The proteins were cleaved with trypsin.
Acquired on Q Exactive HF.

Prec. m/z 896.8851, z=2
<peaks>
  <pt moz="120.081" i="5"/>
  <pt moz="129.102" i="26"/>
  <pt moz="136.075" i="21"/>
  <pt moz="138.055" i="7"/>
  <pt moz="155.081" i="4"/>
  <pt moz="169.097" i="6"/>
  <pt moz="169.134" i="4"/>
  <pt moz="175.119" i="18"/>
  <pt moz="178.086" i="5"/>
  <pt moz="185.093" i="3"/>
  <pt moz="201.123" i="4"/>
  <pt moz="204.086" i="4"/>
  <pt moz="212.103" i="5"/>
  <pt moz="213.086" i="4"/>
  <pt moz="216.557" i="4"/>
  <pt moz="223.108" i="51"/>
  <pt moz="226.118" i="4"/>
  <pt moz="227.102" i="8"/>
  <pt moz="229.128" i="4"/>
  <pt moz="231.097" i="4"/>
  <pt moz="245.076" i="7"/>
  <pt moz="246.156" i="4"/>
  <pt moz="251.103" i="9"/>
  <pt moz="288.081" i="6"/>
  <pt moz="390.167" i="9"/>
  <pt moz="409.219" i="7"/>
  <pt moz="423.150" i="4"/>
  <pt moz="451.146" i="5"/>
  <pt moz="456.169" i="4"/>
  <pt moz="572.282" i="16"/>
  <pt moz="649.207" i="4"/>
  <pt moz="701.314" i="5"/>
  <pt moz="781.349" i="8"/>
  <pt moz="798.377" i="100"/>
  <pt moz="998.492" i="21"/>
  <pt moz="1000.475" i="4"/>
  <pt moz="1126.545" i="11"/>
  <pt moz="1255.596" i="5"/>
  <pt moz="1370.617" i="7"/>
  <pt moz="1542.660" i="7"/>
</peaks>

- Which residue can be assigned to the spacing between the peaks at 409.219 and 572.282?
  The residue mass of tyrosine (Y) is 163.063, which matches the gap of 163.063.

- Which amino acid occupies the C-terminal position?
  Arginine, i.e. R.

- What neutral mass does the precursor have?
  Neutral mass: 1791.756 Da; formula: (m/z − 1.00728) × 2.

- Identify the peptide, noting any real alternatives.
  SYGDDEQTVPEYYAR (99%)

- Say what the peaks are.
  175.119 (y1), 246.156 (y2), 409.219 (y3), 572.282 (y4), 798.377 (y6), 998.492 (y8), 1126.545 (y9), 1255.596 (y10), 1370.617 (y11), 1542.660 (y13), 251.103 (b2), 423.150 (b4), 229.128 (y2-NH3), 781.349 (y6-NH3), 649.207 (b6-H2O), 223.108 (a2), 201.123 (internal TV), 227.102 (internal PE), 245.076 (internal DE), 288.081 (internal GDD), 390.167 (internal PEY), 451.146 (internal YGDD), 136.075 (Imm-Y)

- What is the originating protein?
  Tripeptidyl-peptidase sed4 (sed4, Q4WQU0, Aspergillus fumigatus), residues 339 to 353 (shared; other genes: 7).

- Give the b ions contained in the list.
  b2 and b4.

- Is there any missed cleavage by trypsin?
  No.